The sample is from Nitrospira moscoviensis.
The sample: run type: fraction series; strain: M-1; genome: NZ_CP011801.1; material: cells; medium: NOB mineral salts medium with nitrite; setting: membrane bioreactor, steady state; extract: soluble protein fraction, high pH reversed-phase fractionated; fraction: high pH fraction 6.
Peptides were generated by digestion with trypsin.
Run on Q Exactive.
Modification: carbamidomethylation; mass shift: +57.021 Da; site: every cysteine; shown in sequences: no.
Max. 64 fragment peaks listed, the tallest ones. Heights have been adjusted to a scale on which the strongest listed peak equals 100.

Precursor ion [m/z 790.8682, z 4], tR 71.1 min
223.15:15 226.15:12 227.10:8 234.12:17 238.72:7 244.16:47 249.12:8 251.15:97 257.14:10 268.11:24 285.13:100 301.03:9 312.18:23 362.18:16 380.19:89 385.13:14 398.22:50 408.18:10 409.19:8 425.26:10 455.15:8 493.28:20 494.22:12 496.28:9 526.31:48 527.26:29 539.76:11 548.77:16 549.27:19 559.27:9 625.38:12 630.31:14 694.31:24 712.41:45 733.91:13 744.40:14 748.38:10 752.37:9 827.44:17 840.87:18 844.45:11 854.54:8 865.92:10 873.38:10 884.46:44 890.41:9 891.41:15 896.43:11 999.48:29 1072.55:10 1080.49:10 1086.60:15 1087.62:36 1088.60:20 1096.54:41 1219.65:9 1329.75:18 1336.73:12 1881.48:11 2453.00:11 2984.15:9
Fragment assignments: {"y(2) +HR": 312.18, "y(3) +I": 425.26, "y(4) +T": 526.31, "y(5) +V": 625.38, "y(6) +S": 712.41, "y(7) +N(deam)": 827.44, "y(8) +G": 884.46, "y(9) +D": 999.48, "y(10) +P": 1096.54, "y(10)^2": 548.77, "b(2) +FH": 285.13, "b(3) +L": 398.22, "b(4) +E": 527.26, "b(14)^2": 840.87, "b(15)^2 +V": 890.41, "y(10)-H2O^2": 539.76, "a(2)": 257.14, "internal HLE-H2O": 362.18, "internal HLE": 380.19, "internal DPDG": 385.13, "internal PVCH": 494.22, "y(10)^2 isotope": 549.27}
Peptide call: FHLEPMETPVCHMAVVADPDGN(deam)SVTIHR 99%
Molecular formula: C136H210N38O43S3
Calculated monoisotopic mass: 3159.4576 Da
Explained intensity: 52%
Cleavages seen: 14 of 27
Neutral mass: 3159.444 Da